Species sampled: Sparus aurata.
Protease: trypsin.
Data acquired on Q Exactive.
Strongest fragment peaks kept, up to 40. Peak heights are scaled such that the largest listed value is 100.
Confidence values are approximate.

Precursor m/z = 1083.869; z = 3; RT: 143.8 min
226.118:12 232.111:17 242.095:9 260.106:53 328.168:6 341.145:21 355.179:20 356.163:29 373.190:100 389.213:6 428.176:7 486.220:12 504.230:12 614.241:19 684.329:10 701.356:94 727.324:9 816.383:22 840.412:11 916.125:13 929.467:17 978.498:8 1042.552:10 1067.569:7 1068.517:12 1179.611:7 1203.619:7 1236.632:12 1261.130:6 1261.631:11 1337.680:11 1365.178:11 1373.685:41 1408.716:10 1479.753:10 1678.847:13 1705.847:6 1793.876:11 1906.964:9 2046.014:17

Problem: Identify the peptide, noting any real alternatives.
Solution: {"QMLMPQDSADLLLDAQAATGHIIDPTNNQK": "99%"}

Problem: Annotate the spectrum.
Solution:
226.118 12 int(PQ)
232.111 17 a2
242.095 9 b2-H2O
260.106 53 b2
328.168 6 unassigned
341.145 21 int(PQD)
355.179 20 b3-H2O
356.163 29 b3-NH3
373.190 100 b3
389.213 6 y3
428.176 7 int(PQDS)
486.220 12 b4-H2O
504.230 12 b4
614.241 19 int(PQDSAD)
684.329 10 y6-NH3
701.356 94 y6
727.324 9 unassigned
816.383 22 y7
840.412 11 unassigned
916.125 13 unassigned
929.467 17 y8
978.498 8 unassigned
1042.552 10 y9
1067.569 7 unassigned
1068.517 12 unassigned
1179.611 7 y10
1203.619 7 y23(2+)
1236.632 12 y11
1261.130 6 y24(2+)
1261.631 11 y24(2+)+i
1337.680 11 y12
1365.178 11 unassigned
1373.685 41 y26(2+)
1408.716 10 y13
1479.753 10 y14
1678.847 13 y16
1705.847 6 unassigned
1793.876 11 y17
1906.964 9 y18
2046.014 17 unassigned

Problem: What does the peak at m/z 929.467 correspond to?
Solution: m/z 929.467 is assigned as y8, that is, the last 8 residues (IDPTNNQK), charge 1+.

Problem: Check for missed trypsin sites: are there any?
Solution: Zero missed sites.